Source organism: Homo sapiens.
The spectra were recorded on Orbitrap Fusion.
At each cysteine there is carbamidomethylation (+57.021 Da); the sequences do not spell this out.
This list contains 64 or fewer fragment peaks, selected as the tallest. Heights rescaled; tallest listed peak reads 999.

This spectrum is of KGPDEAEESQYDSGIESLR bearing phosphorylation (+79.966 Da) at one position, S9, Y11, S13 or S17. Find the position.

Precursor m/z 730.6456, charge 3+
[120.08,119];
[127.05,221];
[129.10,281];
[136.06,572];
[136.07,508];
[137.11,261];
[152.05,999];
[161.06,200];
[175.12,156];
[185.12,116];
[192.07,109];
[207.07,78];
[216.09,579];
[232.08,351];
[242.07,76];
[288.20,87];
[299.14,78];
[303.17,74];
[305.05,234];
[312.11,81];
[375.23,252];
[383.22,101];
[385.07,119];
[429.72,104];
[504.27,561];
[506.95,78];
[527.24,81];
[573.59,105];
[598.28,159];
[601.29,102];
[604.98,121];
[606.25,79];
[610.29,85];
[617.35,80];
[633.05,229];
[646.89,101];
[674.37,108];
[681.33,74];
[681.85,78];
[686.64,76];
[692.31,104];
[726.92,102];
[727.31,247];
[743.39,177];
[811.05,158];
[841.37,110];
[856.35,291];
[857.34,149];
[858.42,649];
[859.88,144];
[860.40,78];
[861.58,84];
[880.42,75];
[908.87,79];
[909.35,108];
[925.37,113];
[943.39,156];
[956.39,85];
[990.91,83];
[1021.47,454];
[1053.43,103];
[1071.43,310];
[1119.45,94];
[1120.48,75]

It is on S13, making the peptide KGPDEAEESQYDS(+79.97)GIESLR. ion(s): y7 at 841.37 and y8 at 956.39 | fits: S13 | does not fit: Y11. On the basis of y7 at 841.37, b10 at 1071.43 and y9 at 1119.45, the site that fits is S13, not S9. It is S13, and not S17, that fits y3 at 375.23, y4 at 504.27 and y6 at 674.37.

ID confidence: 0.99
Ions assigned:
136.07 imm(Y)
175.12 y1
288.20 y2
375.23 y3
429.72 y8-H3PO4(2+)
504.27 y4
527.24 b5
598.28 b6
617.35 y5
674.37 y6
727.31 b7
743.39 y7-H3PO4
841.37 y7
856.35 b8
858.42 y8-H3PO4
925.37 b9-H2O
943.39 b9
956.39 y8
1021.47 y9-H3PO4
1053.43 b10-H2O
1071.43 b10
1119.45 y9